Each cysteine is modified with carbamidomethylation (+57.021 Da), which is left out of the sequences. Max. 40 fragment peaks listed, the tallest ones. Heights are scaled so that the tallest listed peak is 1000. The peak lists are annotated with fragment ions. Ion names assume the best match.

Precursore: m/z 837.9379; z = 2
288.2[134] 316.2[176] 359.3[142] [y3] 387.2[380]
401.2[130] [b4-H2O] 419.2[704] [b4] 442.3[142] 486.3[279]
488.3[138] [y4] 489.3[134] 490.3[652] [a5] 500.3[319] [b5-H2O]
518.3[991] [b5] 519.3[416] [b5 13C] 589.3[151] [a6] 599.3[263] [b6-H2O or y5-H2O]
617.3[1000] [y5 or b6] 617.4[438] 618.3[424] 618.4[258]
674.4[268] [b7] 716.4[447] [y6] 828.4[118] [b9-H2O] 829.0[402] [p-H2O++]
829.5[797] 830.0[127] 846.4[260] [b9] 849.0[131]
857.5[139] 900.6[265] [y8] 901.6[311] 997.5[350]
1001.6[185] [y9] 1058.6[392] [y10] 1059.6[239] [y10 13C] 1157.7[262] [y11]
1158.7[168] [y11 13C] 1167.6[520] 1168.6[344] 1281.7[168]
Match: MATDVVGTALVEELAR
Certainty: almost certain
Competing matches: n/a
Modifications: none
Elemental formula: C71H123N19O25S
Cleavages seen: 9 of 15
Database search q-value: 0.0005
Species: Saccharomyces cerevisiae
Observed mass: 1673.861 Da
Stretches of unproven order: M1-D4, V11-E12, L14-R16

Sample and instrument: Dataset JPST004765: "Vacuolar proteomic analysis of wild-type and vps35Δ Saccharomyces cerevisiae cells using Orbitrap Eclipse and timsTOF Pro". Sample origin: Saccharomyces cerevisiae. Conditions of this sample: strain: BY4741; material: isolated vacuoles; genotype: vps35 deletion; time: stationary phase. Proteolysis: trypsin. Fragment masses are of low resolution, good to about 0.5 m/z.